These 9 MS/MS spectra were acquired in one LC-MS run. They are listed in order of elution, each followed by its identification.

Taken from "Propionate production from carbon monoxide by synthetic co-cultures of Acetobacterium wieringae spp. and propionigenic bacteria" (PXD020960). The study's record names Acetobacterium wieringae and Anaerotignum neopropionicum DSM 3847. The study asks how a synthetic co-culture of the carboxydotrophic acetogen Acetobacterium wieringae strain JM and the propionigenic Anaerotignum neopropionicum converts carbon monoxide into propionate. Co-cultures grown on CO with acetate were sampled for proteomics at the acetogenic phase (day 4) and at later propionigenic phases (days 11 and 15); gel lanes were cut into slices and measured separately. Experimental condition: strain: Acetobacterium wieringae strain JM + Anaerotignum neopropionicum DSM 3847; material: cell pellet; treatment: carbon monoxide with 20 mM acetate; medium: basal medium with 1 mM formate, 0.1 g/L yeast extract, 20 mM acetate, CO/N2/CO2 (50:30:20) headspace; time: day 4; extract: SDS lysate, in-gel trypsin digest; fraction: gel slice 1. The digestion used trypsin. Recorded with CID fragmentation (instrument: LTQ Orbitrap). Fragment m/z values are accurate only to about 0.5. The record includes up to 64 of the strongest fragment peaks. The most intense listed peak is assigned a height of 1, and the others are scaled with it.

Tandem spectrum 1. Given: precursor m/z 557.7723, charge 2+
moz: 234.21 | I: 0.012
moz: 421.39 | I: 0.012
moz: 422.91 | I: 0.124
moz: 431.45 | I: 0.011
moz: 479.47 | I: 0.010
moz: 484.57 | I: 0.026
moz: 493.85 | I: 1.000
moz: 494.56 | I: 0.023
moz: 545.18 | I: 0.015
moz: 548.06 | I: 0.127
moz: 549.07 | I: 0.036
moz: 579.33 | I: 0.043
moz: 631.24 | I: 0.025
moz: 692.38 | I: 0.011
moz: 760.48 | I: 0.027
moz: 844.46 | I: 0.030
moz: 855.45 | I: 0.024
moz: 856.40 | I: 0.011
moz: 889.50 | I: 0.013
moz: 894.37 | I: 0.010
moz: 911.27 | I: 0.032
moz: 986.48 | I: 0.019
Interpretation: GAPEEAENLGK (confidence 99%)
Neutral mass: 1113.530 Da
Peak assignments: 631.24 = y6, 760.48 = y7, 493.85 = y9(2+), 911.27 = b9

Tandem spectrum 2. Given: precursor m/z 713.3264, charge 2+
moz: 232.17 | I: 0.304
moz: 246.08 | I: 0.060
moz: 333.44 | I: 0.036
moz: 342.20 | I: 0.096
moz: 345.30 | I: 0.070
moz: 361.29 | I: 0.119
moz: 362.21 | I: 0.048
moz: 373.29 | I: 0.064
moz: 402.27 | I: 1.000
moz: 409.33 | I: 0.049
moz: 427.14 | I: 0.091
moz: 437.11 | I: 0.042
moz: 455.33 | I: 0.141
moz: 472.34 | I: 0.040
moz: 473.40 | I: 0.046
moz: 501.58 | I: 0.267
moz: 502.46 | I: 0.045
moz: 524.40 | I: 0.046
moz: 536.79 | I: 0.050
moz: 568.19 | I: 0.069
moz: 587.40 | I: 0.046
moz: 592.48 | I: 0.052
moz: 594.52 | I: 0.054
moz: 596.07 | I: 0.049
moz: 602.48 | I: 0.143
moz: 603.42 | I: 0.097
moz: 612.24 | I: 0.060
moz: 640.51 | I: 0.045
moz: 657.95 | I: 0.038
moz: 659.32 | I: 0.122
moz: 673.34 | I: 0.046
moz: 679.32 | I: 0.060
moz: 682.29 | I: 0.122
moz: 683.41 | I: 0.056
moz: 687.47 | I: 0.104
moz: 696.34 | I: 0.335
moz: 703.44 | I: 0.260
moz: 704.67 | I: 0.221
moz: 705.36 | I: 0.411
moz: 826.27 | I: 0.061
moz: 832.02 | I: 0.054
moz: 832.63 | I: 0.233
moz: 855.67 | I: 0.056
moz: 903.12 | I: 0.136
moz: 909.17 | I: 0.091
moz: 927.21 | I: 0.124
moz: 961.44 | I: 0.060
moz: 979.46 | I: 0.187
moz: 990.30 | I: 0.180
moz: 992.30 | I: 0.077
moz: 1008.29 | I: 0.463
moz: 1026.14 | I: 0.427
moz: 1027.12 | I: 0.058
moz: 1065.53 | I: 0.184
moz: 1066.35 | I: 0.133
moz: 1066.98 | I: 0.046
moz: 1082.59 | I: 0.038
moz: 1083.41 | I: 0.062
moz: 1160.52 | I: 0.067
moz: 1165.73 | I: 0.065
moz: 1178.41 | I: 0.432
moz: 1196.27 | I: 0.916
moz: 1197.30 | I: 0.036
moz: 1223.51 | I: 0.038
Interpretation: M[+15.9949]NVYDEANNLAR (confidence 90%)
Neutral mass: 1424.638 Da
Peak assignments: 246.08 = y2, 473.40 = y4, 587.40 = y5, 1065.53 = y9, 361.29 = b3, 342.20 = y3-17, 455.33 = y4-18, 1223.51 = a11, 1066.35 = y9 iso1

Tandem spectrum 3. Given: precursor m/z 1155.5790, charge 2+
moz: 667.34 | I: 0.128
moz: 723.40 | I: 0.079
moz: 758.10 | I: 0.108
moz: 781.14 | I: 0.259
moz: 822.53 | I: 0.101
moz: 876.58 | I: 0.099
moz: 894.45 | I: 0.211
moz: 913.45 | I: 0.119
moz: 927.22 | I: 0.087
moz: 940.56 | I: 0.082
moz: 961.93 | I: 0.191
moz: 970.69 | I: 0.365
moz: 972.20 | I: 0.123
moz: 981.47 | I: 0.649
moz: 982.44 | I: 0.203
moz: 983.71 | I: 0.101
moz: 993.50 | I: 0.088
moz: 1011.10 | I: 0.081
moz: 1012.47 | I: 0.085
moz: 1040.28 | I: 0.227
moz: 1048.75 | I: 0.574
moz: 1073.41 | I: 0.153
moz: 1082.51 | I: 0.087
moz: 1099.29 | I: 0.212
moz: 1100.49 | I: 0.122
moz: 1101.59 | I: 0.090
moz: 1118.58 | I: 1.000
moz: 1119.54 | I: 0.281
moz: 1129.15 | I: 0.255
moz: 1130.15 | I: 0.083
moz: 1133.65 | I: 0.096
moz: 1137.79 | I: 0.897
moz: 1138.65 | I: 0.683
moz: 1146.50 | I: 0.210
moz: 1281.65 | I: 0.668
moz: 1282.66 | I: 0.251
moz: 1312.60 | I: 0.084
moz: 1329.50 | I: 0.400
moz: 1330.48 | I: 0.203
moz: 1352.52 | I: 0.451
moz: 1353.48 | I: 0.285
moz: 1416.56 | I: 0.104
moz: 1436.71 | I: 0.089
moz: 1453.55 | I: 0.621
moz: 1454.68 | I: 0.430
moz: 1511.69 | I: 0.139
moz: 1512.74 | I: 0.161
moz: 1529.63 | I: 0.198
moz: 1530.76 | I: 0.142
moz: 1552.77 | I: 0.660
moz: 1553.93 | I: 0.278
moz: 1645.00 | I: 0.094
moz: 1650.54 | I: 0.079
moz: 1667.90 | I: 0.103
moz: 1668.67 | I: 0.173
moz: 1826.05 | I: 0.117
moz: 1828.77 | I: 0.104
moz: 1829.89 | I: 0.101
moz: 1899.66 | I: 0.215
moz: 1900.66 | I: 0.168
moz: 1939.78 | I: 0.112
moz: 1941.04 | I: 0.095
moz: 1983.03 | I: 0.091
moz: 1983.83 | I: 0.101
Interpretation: ITGVNGTDVTAYHSINNAATYK (confidence 99%)
Protein: Clostridial hydrophobic W (FXB42_07820, A0A5D0WNU2)
Species: Acetobacterium wieringae
Neutral mass: 2309.143 Da
Peak assignments: 667.34 = y6, 781.14 = y7, 894.45 = y8, 981.47 = y9, 1118.58 = y10, 1281.65 = y11, 1352.52 = y12, 1453.55 = y13, 1552.77 = y14, 1667.90 = y15, 913.45 = y17(2+), 1939.78 = y18, 970.69 = y18(2+), 1048.75 = y20(2+), 1099.29 = y21(2+), 758.10 = b8, 1329.50 = b13, 1416.56 = b14, 1529.63 = b15, 822.53 = b16(2+), 1828.77 = b18, 1899.66 = b19, 1082.51 = b21(2+), 1650.54 = y15-17, 940.56 = b10-18, 1012.47 = b11-17, 1312.60 = b13-17, 1511.69 = b15-18, 1512.74 = b15-17, 1146.50 = prec-18(2+), 982.44 = y9 iso1, 1119.54 = y10 iso1, 1282.66 = y11 iso1, 1330.48 = b13 iso1, 1353.48 = y12 iso1, 1454.68 = y13 iso1, 1530.76 = b15 iso1, 1553.93 = y14 iso1, 1829.89 = b18 iso1, 1900.66 = b19 iso1

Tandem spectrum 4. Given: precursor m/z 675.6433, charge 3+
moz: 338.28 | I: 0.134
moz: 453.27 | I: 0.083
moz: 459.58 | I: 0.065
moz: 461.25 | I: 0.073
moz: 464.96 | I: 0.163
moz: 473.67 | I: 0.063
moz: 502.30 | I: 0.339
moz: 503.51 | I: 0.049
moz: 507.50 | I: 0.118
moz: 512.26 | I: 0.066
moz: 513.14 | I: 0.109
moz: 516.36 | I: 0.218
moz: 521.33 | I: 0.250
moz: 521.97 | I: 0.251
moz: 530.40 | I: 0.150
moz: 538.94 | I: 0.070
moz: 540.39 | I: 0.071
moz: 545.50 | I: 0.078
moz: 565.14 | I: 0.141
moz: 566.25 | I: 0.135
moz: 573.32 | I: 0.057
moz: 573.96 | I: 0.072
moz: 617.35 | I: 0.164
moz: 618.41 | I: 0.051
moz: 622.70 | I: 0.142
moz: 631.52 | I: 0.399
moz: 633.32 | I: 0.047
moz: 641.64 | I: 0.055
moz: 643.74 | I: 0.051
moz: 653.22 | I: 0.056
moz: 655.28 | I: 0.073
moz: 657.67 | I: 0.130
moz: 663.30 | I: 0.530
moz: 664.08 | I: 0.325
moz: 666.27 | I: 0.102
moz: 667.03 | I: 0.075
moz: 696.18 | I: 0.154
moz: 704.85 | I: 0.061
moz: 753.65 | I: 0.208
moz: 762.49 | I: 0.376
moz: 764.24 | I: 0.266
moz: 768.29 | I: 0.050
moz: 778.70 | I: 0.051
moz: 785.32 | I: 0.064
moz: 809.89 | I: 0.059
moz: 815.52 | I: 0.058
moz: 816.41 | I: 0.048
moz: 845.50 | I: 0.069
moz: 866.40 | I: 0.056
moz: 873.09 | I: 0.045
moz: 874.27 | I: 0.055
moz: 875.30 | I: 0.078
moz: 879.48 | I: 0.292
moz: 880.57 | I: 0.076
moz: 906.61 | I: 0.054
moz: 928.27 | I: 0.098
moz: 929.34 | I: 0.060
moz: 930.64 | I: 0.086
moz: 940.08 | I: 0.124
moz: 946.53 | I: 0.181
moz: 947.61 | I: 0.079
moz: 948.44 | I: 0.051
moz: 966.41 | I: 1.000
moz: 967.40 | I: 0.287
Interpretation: MGKIDEGNTLSDFDPEEK (confidence 99%)
Neutral mass: 2023.908 Da
Peak assignments: 502.30 = y4, 617.35 = y5, 879.48 = y7, 966.41 = y8, 540.39 = y9(2+), 845.50 = b8, 946.53 = b9, 530.40 = b10(2+), 573.96 = b11(2+), 631.52 = b12(2+), 704.85 = b13(2+), 762.49 = b14(2+), 940.08 = b17(2+), 464.96 = b9-18(2+), 521.33 = b10-18(2+), 618.41 = y5 iso1, 880.57 = y7 iso1, 967.40 = y8 iso1

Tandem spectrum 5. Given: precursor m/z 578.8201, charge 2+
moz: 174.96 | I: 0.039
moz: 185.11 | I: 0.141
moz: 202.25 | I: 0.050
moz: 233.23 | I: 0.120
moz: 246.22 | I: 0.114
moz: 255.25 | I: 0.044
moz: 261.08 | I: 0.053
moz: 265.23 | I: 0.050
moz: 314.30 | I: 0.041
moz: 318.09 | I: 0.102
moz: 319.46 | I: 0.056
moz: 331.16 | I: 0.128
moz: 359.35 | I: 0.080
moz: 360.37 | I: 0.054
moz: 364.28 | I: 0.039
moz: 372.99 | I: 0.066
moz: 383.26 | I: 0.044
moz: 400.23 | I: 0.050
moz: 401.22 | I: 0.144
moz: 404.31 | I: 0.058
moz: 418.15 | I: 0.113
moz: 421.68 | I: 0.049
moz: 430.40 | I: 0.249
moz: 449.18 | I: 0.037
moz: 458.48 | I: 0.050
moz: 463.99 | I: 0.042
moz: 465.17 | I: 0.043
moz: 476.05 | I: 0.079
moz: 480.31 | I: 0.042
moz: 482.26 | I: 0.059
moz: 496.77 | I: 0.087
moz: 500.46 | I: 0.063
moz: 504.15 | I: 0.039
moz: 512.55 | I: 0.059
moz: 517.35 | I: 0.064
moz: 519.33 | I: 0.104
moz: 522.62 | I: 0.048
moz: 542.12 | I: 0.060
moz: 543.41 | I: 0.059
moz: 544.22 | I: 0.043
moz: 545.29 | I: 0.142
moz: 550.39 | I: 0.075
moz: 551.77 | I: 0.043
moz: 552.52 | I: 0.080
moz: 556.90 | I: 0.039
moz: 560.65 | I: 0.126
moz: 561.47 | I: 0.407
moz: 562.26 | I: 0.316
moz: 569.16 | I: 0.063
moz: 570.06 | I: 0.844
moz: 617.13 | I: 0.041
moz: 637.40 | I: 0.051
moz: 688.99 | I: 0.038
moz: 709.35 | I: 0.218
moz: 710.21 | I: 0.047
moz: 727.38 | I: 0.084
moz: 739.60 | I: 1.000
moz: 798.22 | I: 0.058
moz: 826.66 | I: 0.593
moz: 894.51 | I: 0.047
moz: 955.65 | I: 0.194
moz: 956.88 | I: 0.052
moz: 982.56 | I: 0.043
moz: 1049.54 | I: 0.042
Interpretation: SNESPLVALAR (confidence 99%)
Neutral mass: 1155.626 Da
Peak assignments: 246.22 = y2, 359.35 = y3, 430.40 = y4, 265.23 = y5(2+), 739.60 = y7, 826.66 = y8, 955.65 = y9, 202.25 = b2, 331.16 = b3, 418.15 = b4, 727.38 = b7, 982.56 = b10, 185.11 = b2-17, 314.30 = b3-17, 400.23 = b4-18, 401.22 = b4-17, 709.35 = b7-18, 894.51 = b9-17, 570.06 = prec-18(2+), 710.21 = b7-18 iso1

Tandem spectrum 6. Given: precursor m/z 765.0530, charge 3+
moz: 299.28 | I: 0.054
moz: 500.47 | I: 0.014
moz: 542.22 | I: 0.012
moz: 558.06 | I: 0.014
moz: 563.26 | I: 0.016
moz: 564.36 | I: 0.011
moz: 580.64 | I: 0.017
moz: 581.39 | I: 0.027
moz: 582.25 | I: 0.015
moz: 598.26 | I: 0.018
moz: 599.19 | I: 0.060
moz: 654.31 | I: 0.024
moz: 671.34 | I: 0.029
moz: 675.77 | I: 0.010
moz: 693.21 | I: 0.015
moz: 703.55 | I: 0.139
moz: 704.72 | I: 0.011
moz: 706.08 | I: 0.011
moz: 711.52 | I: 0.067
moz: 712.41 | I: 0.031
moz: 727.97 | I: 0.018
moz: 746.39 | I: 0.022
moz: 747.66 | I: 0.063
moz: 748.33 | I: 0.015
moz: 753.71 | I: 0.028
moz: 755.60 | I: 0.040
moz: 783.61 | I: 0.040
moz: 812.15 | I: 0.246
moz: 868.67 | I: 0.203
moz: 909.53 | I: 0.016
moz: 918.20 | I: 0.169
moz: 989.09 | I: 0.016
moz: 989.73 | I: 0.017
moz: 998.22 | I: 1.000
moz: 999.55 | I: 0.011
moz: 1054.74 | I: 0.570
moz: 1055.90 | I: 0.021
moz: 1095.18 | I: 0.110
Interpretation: NAIC[+57.0215]VLGSEEAINEEKELFK (confidence 90%)
Neutral mass: 2292.137 Da
Peak assignments: 783.61 = y13(2+), 812.15 = y14(2+), 868.67 = y15(2+), 918.20 = y16(2+), 998.22 = y17(2+), 1054.74 = y18(2+), 703.55 = y18(3+), 299.28 = b3, 671.34 = b6, 654.31 = b6-17

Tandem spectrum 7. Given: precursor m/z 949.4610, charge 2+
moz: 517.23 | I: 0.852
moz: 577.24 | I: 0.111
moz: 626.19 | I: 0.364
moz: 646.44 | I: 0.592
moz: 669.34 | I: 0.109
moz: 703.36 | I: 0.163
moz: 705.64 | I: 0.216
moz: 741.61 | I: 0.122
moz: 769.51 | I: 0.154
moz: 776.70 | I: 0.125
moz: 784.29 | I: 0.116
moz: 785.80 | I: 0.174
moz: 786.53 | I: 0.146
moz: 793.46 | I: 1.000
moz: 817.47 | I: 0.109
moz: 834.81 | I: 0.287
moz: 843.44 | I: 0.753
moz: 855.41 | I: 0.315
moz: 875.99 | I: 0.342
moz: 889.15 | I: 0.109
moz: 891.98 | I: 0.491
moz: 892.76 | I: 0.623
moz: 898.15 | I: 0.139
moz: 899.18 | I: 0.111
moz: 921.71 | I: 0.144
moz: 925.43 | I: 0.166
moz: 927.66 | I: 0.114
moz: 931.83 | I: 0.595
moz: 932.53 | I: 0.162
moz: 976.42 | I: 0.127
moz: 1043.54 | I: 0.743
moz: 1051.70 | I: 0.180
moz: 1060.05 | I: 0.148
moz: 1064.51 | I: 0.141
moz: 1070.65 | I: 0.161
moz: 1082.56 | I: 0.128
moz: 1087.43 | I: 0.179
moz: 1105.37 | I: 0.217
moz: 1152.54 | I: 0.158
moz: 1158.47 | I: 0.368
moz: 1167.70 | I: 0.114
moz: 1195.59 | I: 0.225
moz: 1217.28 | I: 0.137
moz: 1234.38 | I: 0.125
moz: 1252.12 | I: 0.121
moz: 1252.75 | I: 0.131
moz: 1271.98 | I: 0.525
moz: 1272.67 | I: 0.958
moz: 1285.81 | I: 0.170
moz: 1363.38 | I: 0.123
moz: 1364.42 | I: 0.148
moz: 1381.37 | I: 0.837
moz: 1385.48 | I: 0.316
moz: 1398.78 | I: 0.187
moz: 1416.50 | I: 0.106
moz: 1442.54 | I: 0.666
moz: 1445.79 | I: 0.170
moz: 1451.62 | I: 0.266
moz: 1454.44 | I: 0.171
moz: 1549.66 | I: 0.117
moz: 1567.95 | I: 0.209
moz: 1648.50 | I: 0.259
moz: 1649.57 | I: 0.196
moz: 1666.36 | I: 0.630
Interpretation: LVDQGLNDSYFEWVGR (confidence 99%)
Neutral mass: 1896.907 Da
Peak assignments: 517.23 = y4, 646.44 = y5, 793.46 = y6, 1043.54 = y8, 1158.47 = y9, 1272.67 = y10, 1385.48 = y11, 1442.54 = y12, 785.80 = y13(2+), 843.44 = y14(2+), 892.76 = y15(2+), 626.19 = b6, 855.41 = b8, 1105.37 = b10, 1381.37 = b12, 925.43 = b9-17, 1087.43 = b10-18, 1234.38 = b11-18, 1364.42 = b12-17, 1549.66 = b13-18

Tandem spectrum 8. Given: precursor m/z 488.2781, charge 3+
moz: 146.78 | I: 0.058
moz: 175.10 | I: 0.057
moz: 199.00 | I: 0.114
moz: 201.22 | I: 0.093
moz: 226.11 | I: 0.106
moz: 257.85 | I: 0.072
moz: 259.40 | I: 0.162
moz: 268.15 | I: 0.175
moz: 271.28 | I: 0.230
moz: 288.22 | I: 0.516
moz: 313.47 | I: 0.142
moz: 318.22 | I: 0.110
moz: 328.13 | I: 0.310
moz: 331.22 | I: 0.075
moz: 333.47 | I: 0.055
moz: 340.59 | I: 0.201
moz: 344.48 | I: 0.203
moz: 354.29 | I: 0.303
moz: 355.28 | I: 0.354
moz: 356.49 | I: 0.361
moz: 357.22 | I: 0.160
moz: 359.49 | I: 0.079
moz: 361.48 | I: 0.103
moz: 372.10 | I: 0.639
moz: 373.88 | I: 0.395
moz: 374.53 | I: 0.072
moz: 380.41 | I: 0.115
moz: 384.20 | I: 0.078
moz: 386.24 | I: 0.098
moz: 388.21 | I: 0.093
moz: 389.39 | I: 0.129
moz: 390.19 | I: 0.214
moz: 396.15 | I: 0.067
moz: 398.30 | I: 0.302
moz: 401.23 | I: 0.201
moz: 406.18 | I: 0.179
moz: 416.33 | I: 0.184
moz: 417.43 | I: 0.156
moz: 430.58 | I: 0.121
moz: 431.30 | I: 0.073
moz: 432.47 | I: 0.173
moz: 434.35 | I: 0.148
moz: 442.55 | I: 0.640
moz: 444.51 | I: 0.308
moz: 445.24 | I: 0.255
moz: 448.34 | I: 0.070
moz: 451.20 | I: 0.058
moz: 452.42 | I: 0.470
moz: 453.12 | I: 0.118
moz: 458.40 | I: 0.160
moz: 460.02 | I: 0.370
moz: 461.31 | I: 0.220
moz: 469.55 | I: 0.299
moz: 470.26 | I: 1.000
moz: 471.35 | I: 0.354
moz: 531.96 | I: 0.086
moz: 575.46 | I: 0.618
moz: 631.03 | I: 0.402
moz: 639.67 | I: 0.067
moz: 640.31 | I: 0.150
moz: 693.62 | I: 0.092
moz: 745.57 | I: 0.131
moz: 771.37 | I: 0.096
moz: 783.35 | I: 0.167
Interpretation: ALGAFLDTVVDTLK (confidence 90%)
Protein: DNA-binding protein HU (hup, A0A1F2PLG7)
Species: Acetobacterium wieringae
Neutral mass: 1461.812 Da
Peak assignments: 575.46 = y5, 288.22 = y5(2+), 388.21 = y7(2+), 640.31 = y12(2+), 444.51 = b9(2+), 386.24 = b8-18(2+)

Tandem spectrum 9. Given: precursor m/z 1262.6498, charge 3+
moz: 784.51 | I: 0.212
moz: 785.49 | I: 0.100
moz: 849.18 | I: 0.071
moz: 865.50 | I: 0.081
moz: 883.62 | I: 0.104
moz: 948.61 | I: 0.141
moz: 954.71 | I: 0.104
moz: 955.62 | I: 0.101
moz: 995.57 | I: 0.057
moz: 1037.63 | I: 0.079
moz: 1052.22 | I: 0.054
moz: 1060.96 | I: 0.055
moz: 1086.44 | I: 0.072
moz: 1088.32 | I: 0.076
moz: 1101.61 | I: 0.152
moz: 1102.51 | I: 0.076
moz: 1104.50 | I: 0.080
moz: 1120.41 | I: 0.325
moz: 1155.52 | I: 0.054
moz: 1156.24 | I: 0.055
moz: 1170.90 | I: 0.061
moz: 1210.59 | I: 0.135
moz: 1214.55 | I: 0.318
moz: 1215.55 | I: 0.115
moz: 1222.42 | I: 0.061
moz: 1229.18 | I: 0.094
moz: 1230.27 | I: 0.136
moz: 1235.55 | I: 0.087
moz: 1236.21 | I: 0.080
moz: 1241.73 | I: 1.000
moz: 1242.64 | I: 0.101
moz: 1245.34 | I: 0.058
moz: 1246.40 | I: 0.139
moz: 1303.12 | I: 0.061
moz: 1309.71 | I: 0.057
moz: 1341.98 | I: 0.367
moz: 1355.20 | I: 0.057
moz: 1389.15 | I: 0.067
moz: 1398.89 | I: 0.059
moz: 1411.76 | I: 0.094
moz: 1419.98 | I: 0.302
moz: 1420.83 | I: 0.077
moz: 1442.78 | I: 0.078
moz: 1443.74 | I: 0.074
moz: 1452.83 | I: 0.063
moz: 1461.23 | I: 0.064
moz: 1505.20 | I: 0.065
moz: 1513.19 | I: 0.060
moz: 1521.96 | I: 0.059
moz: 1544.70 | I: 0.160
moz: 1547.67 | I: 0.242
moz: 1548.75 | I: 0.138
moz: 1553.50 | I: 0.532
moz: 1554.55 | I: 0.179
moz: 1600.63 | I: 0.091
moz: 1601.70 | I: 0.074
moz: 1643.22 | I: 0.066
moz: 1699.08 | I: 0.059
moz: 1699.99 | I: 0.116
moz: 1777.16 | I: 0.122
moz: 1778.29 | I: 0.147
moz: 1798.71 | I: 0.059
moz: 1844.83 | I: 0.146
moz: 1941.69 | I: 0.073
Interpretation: SAYSSGKPAVGVGNGNTPALIDESADILM[+15.9949]AVNSVIHSK (confidence 90%)
Protein: Aldehyde-alcohol dehydrogenase (adhE, A0A136WFY6)
Species: Anaerotignum neopropionicum
Neutral mass: 3784.928 Da
Peak assignments: 784.51 = y7, 883.62 = y8, 954.71 = y9, 1101.61 = y10, 1214.55 = y11, 1442.78 = y13, 1844.83 = y17, 1120.41 = y21(2+), 1170.90 = y22(2+), 1341.98 = y26(2+), 1419.98 = y28(2+), 1553.50 = y31(2+), 948.61 = b10, 1104.50 = b12, 1547.67 = b17, 1230.27 = b26(2+), 1777.16 = b36(2+), 1309.71 = y12-18, 865.50 = y8-18 or y16(2+), 785.49 = y7 iso1, 1102.51 = y10 iso1, 1215.55 = y11 iso1, 1443.74 = y13 iso1, 1548.75 = b17 iso1